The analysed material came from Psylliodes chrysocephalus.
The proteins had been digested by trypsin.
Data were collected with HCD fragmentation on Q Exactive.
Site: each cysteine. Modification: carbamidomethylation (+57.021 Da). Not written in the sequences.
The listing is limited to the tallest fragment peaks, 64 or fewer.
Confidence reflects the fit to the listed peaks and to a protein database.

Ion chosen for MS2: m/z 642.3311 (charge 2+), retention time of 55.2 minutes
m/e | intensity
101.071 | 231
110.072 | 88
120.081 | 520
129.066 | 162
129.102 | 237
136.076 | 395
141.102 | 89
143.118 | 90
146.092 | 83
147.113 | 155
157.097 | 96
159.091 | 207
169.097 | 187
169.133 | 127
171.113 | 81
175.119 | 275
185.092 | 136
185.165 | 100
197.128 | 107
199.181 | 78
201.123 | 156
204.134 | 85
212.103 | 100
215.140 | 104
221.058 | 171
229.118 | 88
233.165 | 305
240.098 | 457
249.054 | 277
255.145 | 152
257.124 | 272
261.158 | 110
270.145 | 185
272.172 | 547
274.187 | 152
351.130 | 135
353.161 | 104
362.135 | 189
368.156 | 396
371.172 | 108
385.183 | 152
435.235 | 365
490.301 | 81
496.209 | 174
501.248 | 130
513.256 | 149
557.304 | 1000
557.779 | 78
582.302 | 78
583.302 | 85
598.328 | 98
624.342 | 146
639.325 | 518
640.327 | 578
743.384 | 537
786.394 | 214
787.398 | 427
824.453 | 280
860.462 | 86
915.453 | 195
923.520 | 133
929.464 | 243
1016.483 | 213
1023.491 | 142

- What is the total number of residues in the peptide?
  11 residues long.

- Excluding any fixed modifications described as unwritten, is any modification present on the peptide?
  Modifications to report: none.

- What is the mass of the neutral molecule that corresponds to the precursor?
  Subtract 1.00728 from the m/z and multiply the result by 2: 1282.648 Da.

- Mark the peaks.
  143.118 = a2, 159.091 = imm(W), 171.113 = b2, 175.119 = y1, 274.187 = y2, 353.161 = PSW-H2O internal, 371.172 = PSW internal, 557.304 = y5, 743.384 = y6, 929.464 = y7

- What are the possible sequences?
  LGPSWWPGEVR
Probability: 0.99
Runners-up: n/a

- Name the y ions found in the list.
  y1, y2, y5, y6 and y7.

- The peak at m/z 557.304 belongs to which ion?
  m/z 557.304 corresponds to y5, i.e. the last 5 residues (PGEVR), charge 1+.

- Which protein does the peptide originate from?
  PWWP domain-containing protein (PSYICH_LOCUS13675, A0A9P0GGL4), residues 19 to 29.

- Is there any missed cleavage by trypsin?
  No.